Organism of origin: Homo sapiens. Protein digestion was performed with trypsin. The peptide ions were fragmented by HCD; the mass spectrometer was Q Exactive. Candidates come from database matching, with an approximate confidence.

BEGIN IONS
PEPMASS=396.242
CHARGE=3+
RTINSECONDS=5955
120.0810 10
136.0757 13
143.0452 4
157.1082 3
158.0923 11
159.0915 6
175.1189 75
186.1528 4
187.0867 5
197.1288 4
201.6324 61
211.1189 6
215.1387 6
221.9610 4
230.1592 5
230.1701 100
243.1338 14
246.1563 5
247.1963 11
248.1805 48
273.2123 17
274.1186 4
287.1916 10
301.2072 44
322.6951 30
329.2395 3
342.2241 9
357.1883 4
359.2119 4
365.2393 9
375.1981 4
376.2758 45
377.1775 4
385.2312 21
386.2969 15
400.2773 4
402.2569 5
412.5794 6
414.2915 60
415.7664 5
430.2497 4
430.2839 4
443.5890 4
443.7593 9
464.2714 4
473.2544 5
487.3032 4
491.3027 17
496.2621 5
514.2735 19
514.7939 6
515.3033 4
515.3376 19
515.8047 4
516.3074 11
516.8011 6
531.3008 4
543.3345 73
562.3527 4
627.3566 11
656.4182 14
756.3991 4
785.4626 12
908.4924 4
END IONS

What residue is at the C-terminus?
Arginine [R].

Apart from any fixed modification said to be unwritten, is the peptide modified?
Yes, it is modified: a TMT 6/10/11-plex tag on the N-terminus.

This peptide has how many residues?
Length: 8 residues.

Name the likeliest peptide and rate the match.
[+229.1629]-ALELEARR
Chance of being right: 99%

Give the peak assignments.
175.1189: y1+; 402.2569: y3+; 201.6324: y3++; 531.3008: y4+; 322.6951: y5++; 443.7593: y7++; 301.2072: b1+; 414.2915: b2+; 543.3345: b3+; 656.4182: b4+; 785.4626: b5+; 157.1082: y1-H2O+; 158.0923: y1-NH3+; 385.2312: y3-NH3+; 514.2735: y4-NH3+; 627.3566: y5-NH3+; 756.3991: y6-NH3+; 273.2123: a1+; 386.2969: a2+; 515.3376: a3+; 215.1387: LE-CO internal; 243.1338: LE internal; 357.1883: EAR internal; 230.1701: tag ion

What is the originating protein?
Tumor necrosis factor alpha-induced protein 2 (TNFAIP2, Q03169), residues 335 to 342.

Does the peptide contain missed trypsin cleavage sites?
It contains 1, located after R7.